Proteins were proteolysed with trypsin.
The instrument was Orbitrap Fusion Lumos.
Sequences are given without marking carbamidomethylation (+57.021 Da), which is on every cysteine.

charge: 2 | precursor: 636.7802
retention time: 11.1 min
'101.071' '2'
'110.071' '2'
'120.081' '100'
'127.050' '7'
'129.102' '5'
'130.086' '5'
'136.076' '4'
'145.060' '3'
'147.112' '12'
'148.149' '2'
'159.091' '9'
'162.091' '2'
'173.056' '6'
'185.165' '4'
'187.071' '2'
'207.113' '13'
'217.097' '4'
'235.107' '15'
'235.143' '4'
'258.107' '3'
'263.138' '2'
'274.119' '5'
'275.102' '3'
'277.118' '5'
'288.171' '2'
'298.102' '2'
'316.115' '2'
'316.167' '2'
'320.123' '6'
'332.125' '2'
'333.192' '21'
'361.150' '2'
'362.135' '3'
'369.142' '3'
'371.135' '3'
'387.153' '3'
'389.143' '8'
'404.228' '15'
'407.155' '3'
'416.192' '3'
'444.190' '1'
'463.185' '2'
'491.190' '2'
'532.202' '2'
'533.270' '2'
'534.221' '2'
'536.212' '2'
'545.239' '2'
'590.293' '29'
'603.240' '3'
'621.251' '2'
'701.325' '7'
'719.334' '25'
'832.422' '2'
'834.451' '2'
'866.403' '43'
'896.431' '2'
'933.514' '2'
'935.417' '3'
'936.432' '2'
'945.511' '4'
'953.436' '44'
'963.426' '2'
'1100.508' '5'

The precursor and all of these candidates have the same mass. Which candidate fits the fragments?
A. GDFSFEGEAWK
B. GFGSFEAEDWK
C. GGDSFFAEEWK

Answer: A (GDFSFEGEAWK).

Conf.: very high, 99%
Annotation:
120.08: imm F
129.10: y1-18
130.09: y1-17
145.06: a2
147.11: y1
159.09: imm W
173.06: b2
187.07: int. EG
207.11: int. FS-28
217.10: int. FS-18
235.11: int. FS
258.11: int. GEA
277.12: int. FE
298.10: int. EGE-18
316.12: int. EGE
316.17: y2-17
320.12: b3
333.19: y2
387.15: int. EGEA
389.14: b4-18
404.23: y3
407.16: b4
444.19: int. GEAW
463.19: int. FEGE
533.27: y4
536.21: b5-18
590.29: y5
701.33: y6-18
719.33: y6
866.40: y7
935.42: y8-18
953.44: y8
1100.51: y9